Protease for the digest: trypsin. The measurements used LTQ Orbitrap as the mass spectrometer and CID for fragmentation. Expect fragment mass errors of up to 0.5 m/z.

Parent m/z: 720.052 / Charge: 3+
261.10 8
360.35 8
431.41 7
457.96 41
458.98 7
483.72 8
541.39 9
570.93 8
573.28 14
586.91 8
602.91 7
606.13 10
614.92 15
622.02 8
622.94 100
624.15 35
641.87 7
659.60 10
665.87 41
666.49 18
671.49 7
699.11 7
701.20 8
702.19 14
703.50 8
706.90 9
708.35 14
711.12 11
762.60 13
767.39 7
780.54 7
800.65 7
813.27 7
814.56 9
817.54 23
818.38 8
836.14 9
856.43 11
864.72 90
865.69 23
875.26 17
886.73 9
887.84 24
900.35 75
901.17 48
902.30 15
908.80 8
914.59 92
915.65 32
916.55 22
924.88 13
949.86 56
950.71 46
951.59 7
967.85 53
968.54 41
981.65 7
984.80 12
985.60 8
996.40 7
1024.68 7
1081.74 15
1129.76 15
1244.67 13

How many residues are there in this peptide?
19 amino acid residues.

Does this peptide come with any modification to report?
No, there is none to report.

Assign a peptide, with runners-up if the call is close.
YPVAGFRPLQDPPFADLVR
How sure: 0.99

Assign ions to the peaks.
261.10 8 [b(2)+]
360.35 8 [b(3)+]
431.41 7 [b(4)+]
457.96 41 [y(8)++]
458.98 7 [n/a]
483.72 8 [n/a]
541.39 9 [n/a]
570.93 8 [n/a]
573.28 14 [y(5)+]
586.91 8 [n/a]
602.91 7 [n/a]
606.13 10 [n/a]
614.92 15 [n/a]
622.02 8 [n/a]
622.94 100 [b(11)++]
624.15 35 [n/a]
641.87 7 [n/a]
659.60 10 [n/a]
665.87 41 [y(18)+++]
666.49 18 [n/a]
671.49 7 [b(12)++]
699.11 7 [n/a]
701.20 8 [n/a]
702.19 14 [n/a]
703.50 8 [y(6)-NH3+]
706.90 9 [n/a]
708.35 14 [n/a]
711.12 11 [b(13)-H2O++]
762.60 13 [y(13)++]
767.39 7 [n/a]
780.54 7 [n/a]
800.65 7 [n/a]
813.27 7 [n/a]
814.56 9 [n/a]
817.54 23 [y(7)+]
818.38 8 [y(7)+ 13C]
836.14 9 [y(14)++]
856.43 11 [n/a]
864.72 90 [y(15)++]
865.69 23 [n/a]
875.26 17 [n/a]
886.73 9 [b(16)++]
887.84 24 [n/a]
900.35 75 [y(16)++]
901.17 48 [n/a]
902.30 15 [n/a]
908.80 8 [n/a]
914.59 92 [y(8)+]
915.65 32 [y(8)+ 13C]
916.55 22 [n/a]
924.88 13 [n/a]
949.86 56 [y(17)++]
950.71 46 [n/a]
951.59 7 [n/a]
967.85 53 [n/a]
968.54 41 [n/a]
981.65 7 [n/a]
984.80 12 [n/a]
985.60 8 [n/a]
996.40 7 [n/a]
1024.68 7 [n/a]
1081.74 15 [n/a]
1129.76 15 [b(10)+]
1244.67 13 [b(11)+]